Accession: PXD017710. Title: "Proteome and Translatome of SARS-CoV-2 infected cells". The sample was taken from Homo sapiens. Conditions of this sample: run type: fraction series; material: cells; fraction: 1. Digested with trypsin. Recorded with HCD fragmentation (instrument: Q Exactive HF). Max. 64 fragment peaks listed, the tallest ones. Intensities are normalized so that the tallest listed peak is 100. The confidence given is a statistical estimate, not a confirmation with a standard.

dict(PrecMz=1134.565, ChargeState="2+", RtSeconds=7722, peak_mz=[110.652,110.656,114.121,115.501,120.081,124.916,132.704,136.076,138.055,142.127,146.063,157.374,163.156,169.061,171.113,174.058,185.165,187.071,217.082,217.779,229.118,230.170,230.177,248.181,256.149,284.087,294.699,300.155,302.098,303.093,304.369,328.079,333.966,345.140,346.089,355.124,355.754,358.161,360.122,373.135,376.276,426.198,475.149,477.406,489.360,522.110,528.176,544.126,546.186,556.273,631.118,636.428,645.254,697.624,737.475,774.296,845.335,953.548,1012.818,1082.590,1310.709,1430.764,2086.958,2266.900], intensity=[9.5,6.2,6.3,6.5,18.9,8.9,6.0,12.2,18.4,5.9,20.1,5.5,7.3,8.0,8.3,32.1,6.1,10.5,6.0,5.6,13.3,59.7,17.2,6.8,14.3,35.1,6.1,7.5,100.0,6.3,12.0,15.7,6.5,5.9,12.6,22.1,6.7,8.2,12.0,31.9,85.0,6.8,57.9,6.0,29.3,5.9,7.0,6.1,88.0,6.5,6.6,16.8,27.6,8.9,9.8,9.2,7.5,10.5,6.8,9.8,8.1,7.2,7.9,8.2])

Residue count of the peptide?
The peptide has 18 residues.

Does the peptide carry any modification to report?
Yes, it carries acetylation on the N-terminus and a TMT 6/10/11-plex tag on K18.

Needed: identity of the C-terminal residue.
K, that is, lysine.

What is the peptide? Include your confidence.
(+42.01)-MEGDAVEAIVEESETFIK(+229.16) [very strong]

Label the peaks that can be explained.
mz,ion
376.276,y1
489.360,y2
636.428,y3
737.475,y4
953.548,y6
1082.590,y7
1310.709,y9
174.058,b1
360.122,b3
475.149,b4
546.186,b5
645.254,b6
774.296,b7
845.335,b8
528.176,b5-18
146.063,a1
169.061,int. EG-18
171.113,int. AV
187.071,int. EG
217.082,int. ES
229.118,int. VE
284.087,int. EGD-18
300.155,int. AVE
302.098,int. EGD
358.161,int. VEE
373.135,int. EGDA
120.081,F immonium
230.170,cleaved tag

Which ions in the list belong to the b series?
b1, b3, b4, b5, b6, b7 and b8.

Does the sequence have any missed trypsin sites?
None.

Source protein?
Transcriptional repressor CTCF (CTCF, P49711), residues 1 to 18.

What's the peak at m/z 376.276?
m/z 376.276, ion y1, the last residue (K), charge 1+.